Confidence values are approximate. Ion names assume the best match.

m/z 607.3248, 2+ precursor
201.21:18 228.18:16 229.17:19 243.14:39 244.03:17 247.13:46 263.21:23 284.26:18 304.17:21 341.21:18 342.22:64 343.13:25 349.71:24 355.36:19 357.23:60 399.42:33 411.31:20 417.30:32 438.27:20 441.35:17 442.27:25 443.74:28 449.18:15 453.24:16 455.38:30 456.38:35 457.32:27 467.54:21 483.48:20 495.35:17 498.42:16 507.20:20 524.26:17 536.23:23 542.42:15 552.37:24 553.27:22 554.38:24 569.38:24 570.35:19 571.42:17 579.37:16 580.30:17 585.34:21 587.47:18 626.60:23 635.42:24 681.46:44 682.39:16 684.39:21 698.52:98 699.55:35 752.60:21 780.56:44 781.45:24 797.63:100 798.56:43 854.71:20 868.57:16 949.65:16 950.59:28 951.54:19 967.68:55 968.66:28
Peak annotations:
a2: 201.21
b2: 229.17
y2: 247.13
y3: 304.17
b3: 357.23
y4: 417.30
b4-18: 438.27
b4: 456.38
y5-18: 498.42
b5-18: 552.37
b6: 698.52
b6 13C: 699.55
b7: 797.63
b7 13C: 798.56
b9-18: 949.65
b9-17: 950.59
b9-17 13C: 951.54
b9: 967.68
b9 13C: 968.66
Sequences that fit:
1) LDQVNQVIGID - 0.99
Mods: none
Formula: C52H88N14O19
Error: +0.0 ppm
Explained intensity: 41%
Bond coverage: 7 of 10
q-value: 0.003
Neutral mass: 1212.635 Da
Specificity: one end was not made by the enzyme
Stretches of unproven order: L1-D2, N5-Q6, I10-D11

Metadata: Species of origin: Arabidopsis thaliana. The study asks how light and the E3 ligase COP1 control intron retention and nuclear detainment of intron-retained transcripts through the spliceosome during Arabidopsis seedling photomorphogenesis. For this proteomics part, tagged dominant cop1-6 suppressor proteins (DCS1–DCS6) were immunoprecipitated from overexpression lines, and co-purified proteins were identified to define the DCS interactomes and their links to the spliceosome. Experimental condition: genotype: DCS4 overexpression (Flag tag); treatment: immunoprecipitation bait DCS4 (Flag tag). The peptides come from proteins digested with trypsin. Instrument: Orbitrap Fusion, HCD. Fragment masses are of low resolution, good to about 0.5 m/z.